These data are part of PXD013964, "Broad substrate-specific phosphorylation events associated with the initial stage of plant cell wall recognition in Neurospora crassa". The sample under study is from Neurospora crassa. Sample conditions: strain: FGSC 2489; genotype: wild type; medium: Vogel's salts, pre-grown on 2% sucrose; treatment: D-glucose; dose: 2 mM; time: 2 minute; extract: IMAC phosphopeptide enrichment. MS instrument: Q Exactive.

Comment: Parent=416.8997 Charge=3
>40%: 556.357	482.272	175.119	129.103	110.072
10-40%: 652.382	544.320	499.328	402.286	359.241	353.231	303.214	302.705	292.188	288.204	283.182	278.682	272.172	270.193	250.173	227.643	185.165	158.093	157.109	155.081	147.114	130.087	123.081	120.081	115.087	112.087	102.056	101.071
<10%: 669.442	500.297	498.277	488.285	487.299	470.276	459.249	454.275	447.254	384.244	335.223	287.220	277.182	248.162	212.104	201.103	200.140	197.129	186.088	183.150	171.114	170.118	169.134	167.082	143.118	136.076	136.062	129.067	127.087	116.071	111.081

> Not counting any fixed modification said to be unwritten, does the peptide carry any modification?
Yes. Reportable: phosphorylation on T3.

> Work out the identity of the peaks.
y1 +R = 175.119 | y2 +K = 303.214 | y3 +V = 402.286 | y4^2+ +P = 250.173 | y5 +G = 556.357 | y5^2+ = 278.682 | y6 +L = 669.442 | y6^2+ = 335.223 | b2 +RI = 270.193 | y1-H2O = 157.109 | y1-NH3 = 158.093 | b2-NH3^2+ = 127.087 | b3-H3PO4 = 353.231 | b4-H3PO4 = 482.272 | b6-H3PO4 = 652.382 | prec-H3PO4^3+ = 384.244 | internal LG-CO = 143.118 | internal GP = 155.081 | internal PV-CO = 169.134 | internal LG = 171.114 | internal PV = 197.129 | Imm-E = 102.056 | Imm-R-NH3 = 112.087

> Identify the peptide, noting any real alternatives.
RIT(+79.97)ELGPVKR
Conf.: almost certain
Other contenders: none in contention

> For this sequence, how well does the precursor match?
With a calculated m/z of 416.8990, the error comes to +1.7 ppm.

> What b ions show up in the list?
b2.

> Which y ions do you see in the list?
y1, y2, y3, y4, y5 and y6.

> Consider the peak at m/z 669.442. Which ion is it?
The m/z 669.442 peak is y6, meaning the last 6 residues (LGPVKR), charge 1+.